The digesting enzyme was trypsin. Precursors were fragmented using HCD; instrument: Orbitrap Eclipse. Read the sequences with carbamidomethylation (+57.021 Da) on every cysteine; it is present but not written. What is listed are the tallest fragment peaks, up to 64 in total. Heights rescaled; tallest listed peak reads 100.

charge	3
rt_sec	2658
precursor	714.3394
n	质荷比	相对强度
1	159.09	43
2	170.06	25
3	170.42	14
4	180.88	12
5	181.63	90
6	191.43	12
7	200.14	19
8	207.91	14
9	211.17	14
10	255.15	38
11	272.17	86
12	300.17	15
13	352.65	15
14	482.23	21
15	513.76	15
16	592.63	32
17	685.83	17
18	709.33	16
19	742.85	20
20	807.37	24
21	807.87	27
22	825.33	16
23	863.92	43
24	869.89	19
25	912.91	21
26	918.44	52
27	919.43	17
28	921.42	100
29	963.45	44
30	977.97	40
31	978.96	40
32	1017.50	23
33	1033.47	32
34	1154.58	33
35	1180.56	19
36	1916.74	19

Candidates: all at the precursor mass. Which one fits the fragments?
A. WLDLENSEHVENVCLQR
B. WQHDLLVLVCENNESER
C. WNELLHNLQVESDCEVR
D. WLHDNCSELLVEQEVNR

A: WLDLENSEHVENVCLQR.

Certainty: 0.99
Ions assigned: 159.09: Imm-W; 272.17: a2; 300.17: b2; 685.83: y11(2+); 742.85: y12(2+); 807.37: y13(2+); 807.87: y13(2+) iso1; 863.92: y14(2+); 912.91: y15-NH3(2+); 918.44: y7; 921.42: y15(2+); 977.97: y16(2+); 1017.50: y8; 1154.58: y9